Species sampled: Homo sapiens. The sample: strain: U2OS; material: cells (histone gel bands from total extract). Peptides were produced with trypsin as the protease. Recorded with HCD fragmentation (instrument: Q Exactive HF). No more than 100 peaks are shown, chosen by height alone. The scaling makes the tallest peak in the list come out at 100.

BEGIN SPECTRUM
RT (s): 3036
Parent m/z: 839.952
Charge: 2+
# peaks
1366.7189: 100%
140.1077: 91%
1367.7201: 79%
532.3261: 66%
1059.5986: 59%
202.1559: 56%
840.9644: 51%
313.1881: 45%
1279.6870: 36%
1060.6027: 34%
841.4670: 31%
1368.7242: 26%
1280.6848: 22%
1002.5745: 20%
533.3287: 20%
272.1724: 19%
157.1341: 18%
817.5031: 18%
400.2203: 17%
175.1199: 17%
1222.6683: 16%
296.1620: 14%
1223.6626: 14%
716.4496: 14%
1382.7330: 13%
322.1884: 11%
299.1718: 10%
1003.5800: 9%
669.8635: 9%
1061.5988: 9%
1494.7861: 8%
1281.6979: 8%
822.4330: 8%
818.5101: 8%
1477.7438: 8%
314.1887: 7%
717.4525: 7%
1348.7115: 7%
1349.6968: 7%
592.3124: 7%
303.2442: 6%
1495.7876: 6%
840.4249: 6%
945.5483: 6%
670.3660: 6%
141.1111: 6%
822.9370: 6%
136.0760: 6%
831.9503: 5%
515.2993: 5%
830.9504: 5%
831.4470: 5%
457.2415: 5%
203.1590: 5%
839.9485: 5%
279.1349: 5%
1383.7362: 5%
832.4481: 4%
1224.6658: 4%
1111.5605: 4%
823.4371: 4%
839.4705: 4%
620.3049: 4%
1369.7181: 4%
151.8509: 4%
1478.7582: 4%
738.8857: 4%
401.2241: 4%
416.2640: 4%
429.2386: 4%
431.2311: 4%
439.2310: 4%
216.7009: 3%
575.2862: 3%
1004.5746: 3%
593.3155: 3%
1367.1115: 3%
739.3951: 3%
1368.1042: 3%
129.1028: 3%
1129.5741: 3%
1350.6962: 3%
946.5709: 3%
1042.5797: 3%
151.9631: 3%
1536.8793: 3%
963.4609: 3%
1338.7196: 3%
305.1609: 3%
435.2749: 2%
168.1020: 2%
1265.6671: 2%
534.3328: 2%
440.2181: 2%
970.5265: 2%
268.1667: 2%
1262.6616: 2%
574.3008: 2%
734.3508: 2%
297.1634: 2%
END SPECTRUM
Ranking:
1. K(prop)QSGYGGQTK(prop)PIFR: 0.90
Modifications: propionylation on K1 and propionylation on K10; Molecular formula: C76H119N21O22; Theoretical neutral mass: 1677.8839 Da; Bonds covered: 13 of 13; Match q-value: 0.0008; Precursor neutral mass: 1677.889 Da; Order not shown by the fragments: none
Peak annotations: 175.1199: y1 | 322.1884: y2 | 435.2749: y3 | 532.3261: y4 | 716.4496: y5 | 817.5031: y6 | 945.5483: y7 | 1002.5745: y8 | 1059.5986: y9 | 1222.6683: y10 | 1279.6870: y11 | 1366.7189: y12 | 1494.7861: y13 | 313.1881: b2 | 400.2203: b3 | 457.2415: b4 | 620.3049: b5 | 734.3508: b7 | 963.4609: b9 | 574.3008: b10²⁺ | 305.1609: y2-NH3 | 515.2993: y4-NH3 | 1042.5797: y9-NH3 | 1262.6616: y11-NH3 | 1348.7115: y12-H2O | 1349.6968: y12-NH3 | 1477.7438: y13-NH3 | 738.8857: y13-H2O²⁺ | 296.1620: b2-NH3 | 439.2310: b4-H2O | 440.2181: b4-NH3 | 1129.5741: b10-H2O | 157.1341: a1 | 592.3124: a5 | 830.9504: precursor-H2O²⁺ | 839.9485: precursor²⁺ | 136.0760: Y immonium | 297.1634: b2-NH3 isotope | 314.1887: b2 isotope | 401.2241: b3 isotope | 533.3287: y4 isotope | 534.3328: y4 2nd isotope | 593.3155: a5 isotope | 717.4525: y5 isotope | 818.5101: y6 isotope | 831.4470: precursor-H2O²⁺ isotope | 831.9503: precursor-H2O²⁺ 2nd isotope | 832.4481: precursor-H2O²⁺ 3rd isotope | 1003.5800: y8 isotope | 1004.5746: y8 2nd isotope | 1060.6027: y9 isotope | 1061.5988: y9 2nd isotope | 1223.6626: y10 isotope | 1224.6658: y10 2nd isotope | 1280.6848: y11 isotope | 1281.6979: y11 2nd isotope | 1350.6962: y12-NH3 isotope | 1367.7201: y12 isotope | 1368.7242: y12 2nd isotope | 1369.7181: y12 3rd isotope | 1478.7582: y13-NH3 isotope | 1495.7876: y13 isotope